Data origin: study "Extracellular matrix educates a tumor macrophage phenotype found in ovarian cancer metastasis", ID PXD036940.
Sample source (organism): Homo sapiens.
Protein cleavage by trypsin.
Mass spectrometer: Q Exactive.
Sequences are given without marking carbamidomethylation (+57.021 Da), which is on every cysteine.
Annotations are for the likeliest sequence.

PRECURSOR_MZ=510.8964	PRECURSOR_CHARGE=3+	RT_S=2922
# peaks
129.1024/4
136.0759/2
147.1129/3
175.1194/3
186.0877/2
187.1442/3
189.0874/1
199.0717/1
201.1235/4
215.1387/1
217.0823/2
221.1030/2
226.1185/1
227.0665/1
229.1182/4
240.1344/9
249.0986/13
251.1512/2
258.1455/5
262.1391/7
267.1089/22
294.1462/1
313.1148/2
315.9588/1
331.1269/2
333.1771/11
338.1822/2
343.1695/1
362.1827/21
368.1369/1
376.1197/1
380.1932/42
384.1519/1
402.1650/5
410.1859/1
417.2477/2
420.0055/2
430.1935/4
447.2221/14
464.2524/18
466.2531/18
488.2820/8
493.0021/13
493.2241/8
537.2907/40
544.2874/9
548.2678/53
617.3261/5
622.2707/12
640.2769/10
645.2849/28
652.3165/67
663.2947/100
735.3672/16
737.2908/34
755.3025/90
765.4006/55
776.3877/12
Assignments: 129.1024: y1-H2O; 147.1129: y1; 186.0877: int(NA); 189.0874: int(DT-CO); 199.0717: int(DT-H2O); 201.1235: int(DL-CO); 217.0823: int(DT); 229.1182: int(DL); 249.0986: b2-H2O; 251.1512: int(HI); 262.1391: y2; 267.1089: b2; 313.1148: int(DTN-H2O); 331.1269: int(DTN); 333.1771: y3; 362.1827: b3-H2O; 376.1197: int(MED); 380.1932: b3; 402.1650: int(DTNA); 430.1935: y4-NH3; 447.2221: y4; 493.2241: b4-H2O; 548.2678: y5; 622.2707: b5-H2O; 640.2769: b5; 645.2849: y6-H2O; 663.2947: y6; 737.2908: b6-H2O; 755.3025: b6
Best hit: EHIMEDLDTNADK [very strong]
Elemental formula: C62H99N17O26S; Theoretical neutral mass: 1529.6668 Da; Share of listed intensity explained: 63%; Backbone bonds with an ion: 10 of 12; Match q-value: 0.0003; Protein match: Protein S100-A9 (S100A9, P06702); Position in protein: 60-72; Taxon: Homo sapiens